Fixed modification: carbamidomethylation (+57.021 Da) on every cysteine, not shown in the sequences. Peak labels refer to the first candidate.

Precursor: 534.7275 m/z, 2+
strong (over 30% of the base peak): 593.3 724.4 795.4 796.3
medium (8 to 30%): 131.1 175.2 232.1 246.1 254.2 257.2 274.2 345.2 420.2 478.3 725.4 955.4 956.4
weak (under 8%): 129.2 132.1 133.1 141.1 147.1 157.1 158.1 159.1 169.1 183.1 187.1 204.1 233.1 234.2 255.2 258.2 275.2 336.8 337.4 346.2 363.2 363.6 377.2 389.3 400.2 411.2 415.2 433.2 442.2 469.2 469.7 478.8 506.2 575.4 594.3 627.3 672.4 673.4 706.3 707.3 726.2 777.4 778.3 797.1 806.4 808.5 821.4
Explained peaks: 175.2 (y1 +R) | 377.2 (y3 +SD) | 506.2 (y4 +E) | 593.3 (y5 +S) | 724.4 (y6 +M) | 795.4 (y7 +A) | 955.4 (y8 +C) | 478.3 (y8^2) | 274.2 (b2 +LC) | 345.2 (b3 +A) | 157.1 (y1-18) | 575.4 (y5-18) | 777.4 (y7-18) | 778.3 (y7-17) | 257.2 (b2-17) | 246.1 (a2) | 594.3 (y5 iso1) | 725.4 (y6 iso1) | 796.3 (y7 iso1) | 956.4 (y8 iso1)
Putative IDs: {"LCAMSESDR": "99%"}
Molecular formula: C40H69N13O17S2; Calculated mass: 1067.4376 Da; Backbone bonds with an ion: 7 of 8; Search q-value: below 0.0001; From protein: Periplasmic ligand-binding sensor protein (Nmar_0363, A9A475); Location: 308-316; Taxon: Nitrosopumilus maritimus; Precursor neutral mass: 1067.440 Da; Order not fixed by the main ion series: S7-D8

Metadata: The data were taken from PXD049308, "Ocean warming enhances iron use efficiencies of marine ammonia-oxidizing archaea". Taxonomy: Nitrosopumilus maritimus SCM1. Experimental condition: strain: SCM1; material: whole cells; medium: trace metal clean medium with 1 mM ammonia. Protease for the digest: trypsin. Instrument: Orbitrap Fusion. Fragment tolerance: 0.5 m/z.